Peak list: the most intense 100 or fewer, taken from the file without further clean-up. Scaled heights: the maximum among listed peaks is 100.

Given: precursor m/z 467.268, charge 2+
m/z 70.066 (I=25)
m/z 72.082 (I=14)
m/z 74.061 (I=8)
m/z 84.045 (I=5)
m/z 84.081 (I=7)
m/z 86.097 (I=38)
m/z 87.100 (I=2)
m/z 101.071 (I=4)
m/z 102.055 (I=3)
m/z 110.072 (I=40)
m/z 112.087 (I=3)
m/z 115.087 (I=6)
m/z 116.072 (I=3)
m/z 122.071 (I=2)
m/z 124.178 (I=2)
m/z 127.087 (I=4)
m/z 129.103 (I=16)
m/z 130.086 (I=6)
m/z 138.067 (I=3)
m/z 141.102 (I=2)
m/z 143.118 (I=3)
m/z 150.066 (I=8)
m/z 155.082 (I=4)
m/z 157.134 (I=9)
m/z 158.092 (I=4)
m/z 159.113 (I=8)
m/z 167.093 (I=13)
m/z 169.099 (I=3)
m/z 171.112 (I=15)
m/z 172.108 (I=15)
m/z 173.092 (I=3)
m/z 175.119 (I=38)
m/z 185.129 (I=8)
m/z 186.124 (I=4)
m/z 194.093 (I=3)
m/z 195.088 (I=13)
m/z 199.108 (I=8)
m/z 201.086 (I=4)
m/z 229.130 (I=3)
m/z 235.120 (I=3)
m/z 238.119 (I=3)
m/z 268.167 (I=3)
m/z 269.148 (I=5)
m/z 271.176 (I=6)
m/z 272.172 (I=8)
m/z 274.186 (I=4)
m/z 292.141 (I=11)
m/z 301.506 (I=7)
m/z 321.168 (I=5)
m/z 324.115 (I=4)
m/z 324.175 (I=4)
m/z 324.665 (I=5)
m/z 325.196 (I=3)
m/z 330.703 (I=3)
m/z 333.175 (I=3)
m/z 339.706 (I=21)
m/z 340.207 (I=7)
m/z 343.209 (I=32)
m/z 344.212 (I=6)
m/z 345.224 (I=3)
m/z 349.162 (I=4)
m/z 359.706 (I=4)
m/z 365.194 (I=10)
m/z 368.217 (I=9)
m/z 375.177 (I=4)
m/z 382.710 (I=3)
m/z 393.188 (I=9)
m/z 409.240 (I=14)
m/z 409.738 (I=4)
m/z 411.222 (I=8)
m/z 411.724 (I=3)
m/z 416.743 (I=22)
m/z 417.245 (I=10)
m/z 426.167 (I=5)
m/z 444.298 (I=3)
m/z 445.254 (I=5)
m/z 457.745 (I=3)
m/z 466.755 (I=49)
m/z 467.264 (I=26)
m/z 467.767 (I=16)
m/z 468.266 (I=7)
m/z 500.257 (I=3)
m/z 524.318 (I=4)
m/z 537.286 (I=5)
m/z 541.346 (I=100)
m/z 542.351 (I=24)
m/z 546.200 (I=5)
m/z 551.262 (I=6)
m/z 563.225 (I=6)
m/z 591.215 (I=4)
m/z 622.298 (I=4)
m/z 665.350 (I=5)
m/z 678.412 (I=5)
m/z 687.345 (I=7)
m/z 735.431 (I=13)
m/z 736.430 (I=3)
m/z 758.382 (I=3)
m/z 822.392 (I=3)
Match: TPGHPVAVR 99%
Modified residues: none
Elemental formula: C41H68N14O11
Theoretical neutral mass: 932.5192 Da
Share of listed intensity explained: 56%
Bonds covered: 8 of 8
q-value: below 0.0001
Precursor neutral mass: 932.521 Da
Order not fixed by the main ion series: none
Matched peaks:
541.346 y5
110.072 imm. H
175.119 y1
467.264 prec^2
70.066 imm. P
542.351 y5+i
416.743 y8^2
339.706 y6^2
467.767 prec^2+i
171.112 a2
72.082 imm. V
195.088 internal-GH
167.093 internal-GH-CO
735.431 y7
292.141 internal-PGH
417.245 y8^2+i
365.194 a4
393.188 b4
368.217 y7^2
74.061 a1
199.108 b2
340.207 y6^2+i
468.266 prec^2+2i
271.176 y5^2
678.412 y6
524.318 y5-NH3
127.087 internal-PG-CO
155.082 internal-PG
158.092 y1-NH3
274.186 y2
375.177 b4-H2O
359.706 y7-NH3^2
444.298 y4
345.224 y3
238.119 b3-H2O
112.087 imm. R-NH3
736.430 y7+i
268.167 internal-PVA
235.120 internal-HP

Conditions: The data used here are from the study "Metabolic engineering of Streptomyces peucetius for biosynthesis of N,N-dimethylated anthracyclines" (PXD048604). In terms of species, the sample is from Streptomyces peucetius subsp. caesius. Enzyme used for proteolysis: trypsin. Acquisition: HCD on Q Exactive HF.